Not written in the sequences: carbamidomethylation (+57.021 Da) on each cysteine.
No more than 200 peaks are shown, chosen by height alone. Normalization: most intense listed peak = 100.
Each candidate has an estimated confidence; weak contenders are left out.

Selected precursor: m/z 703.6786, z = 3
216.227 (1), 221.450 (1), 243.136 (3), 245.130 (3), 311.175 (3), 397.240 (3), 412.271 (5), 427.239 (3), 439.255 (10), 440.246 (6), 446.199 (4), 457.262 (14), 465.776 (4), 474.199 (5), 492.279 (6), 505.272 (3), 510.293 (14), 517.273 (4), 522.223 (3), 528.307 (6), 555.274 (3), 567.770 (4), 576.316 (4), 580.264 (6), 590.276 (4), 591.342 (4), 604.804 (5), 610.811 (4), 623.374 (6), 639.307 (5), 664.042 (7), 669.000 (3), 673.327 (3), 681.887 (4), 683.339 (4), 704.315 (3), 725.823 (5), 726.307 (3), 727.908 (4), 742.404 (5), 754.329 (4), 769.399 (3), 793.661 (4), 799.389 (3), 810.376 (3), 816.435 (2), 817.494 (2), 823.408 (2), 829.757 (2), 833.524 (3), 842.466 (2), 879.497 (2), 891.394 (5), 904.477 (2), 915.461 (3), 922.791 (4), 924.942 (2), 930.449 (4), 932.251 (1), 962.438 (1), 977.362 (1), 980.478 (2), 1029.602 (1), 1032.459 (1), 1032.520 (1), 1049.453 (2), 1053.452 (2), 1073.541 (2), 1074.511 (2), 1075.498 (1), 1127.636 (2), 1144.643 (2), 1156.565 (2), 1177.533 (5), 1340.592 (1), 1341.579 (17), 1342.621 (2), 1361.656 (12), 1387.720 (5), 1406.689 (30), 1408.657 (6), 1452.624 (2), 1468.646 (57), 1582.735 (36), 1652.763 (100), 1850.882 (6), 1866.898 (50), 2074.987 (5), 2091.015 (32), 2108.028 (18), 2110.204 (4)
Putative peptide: ELK[+86.0368]AIQYGASAHDWMFR - very likely, 90%
Mass error: -0.5 ppm | Intensity explained: 48% | Backbone bonds with an ion: 11 of 16 | Source protein: Branched-chain-amino-acid aminotransferase, mitochondrial (Bcat2, O35855) | Organism: Mus musculus | Order not shown by the fragments: E1-L2, G8-A9, W14-R17
Fragment matches: b2 (243.14), b3-H2O (439.26), b3-NH3 (440.25), y6^2+ (446.20), b3 (457.26), b4-H2O (510.29), b4 (528.31), y10-H2O^2+ (580.26), b5-H2O (623.37), y4 (639.31), y12-H2O^2+ (725.82), y12-NH3^2+ (726.31), y5 (754.33), y6 (891.39), y15-H2O^2+ (924.94), y7 (962.44), y8 (1049.45), y10 (1177.53), y11 (1340.59), y12 (1468.65), y14 (1652.76), y15 (1866.90)

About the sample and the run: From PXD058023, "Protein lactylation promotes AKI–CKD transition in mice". The biological source of the sample is Mus musculus. Experimental condition: material: kidney. The proteins underwent trypsin digestion. Tandem mass spectra were obtained on timsTOF Pro. Multiply charged fragments may be listed at their singly charged m/z, since the data were charge-deconvoluted.